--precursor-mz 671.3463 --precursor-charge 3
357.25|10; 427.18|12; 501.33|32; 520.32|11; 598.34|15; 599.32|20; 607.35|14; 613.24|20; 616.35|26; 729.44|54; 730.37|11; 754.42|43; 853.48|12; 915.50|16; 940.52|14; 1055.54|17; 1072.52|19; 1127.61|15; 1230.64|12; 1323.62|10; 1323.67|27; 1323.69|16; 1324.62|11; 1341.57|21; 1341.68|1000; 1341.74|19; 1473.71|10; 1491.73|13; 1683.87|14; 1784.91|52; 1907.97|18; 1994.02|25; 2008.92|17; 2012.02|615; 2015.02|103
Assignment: NLTKENEKDSVFSYPIK 90%
Precursor error: -4.5 ppm
Intensity explained: 9%
Bond coverage: 9 of 16
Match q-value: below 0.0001
Neutral mass: 2011.017 Da
Residues whose order the peaks leave open: N1-L2, K4-K8, P15-K17
Annotation: 1784.91 y15 | 754.42 y6 | 1072.52 b9 | 1055.54 y9 | 940.52 y8 | 1683.87 y14 | 607.35 y5 | 853.48 y7 | 520.32 y4 | 357.25 y3

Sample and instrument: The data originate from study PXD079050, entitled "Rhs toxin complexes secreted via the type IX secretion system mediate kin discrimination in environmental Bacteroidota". The sample was obtained from Chryseobacterium nematophagum. The sample: material: culture supernatant (secreted proteins); time: overnight culture; extract: TCA precipitation. The enzyme used for digestion was trypsin. Which instrument? timsTOF HT.